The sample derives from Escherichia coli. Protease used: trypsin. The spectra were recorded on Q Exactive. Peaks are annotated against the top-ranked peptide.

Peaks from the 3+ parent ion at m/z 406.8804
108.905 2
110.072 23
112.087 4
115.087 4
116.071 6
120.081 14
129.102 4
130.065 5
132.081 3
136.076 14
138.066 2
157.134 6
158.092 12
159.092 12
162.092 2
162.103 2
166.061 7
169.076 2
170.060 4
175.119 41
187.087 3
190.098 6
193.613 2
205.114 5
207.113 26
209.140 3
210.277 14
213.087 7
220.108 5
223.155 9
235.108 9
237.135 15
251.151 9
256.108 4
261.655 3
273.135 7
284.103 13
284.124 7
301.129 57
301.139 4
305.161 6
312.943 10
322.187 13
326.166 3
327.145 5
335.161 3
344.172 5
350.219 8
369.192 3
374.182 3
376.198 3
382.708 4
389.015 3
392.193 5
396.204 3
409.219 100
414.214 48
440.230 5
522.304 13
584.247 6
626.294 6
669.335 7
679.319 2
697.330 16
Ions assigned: 175.119 y(1) | 322.187 y(2) | 409.219 y(3) | 205.114 y(3)^2 | 522.304 y(4) | 261.655 y(4)^2 | 301.129 b(2) | 414.214 b(3) | 626.294 b(5) | 697.330 b(6) | 158.092 y(1)-NH3 | 305.161 y(2)-NH3 | 392.193 y(3)-NH3 | 396.204 b(3)-H2O | 679.319 b(6)-H2O | 273.135 a(2) | 669.335 a(6) | 207.113 int. SF-CO | 213.087 int. PD | 223.155 int. HL-CO | 235.108 int. SF | 251.151 int. HL | 284.124 int. PDA | 110.072 imm H | 112.087 imm R-NH3 | 120.081 imm F | 136.076 imm Y
Best candidate: YHLPDAISFR
Confidence in the match: 99%
Calculated mass: 1217.6193 Da
Precursor error: +0.1 ppm
Matched intensity: 71%
Cleavages seen: 7 of 9
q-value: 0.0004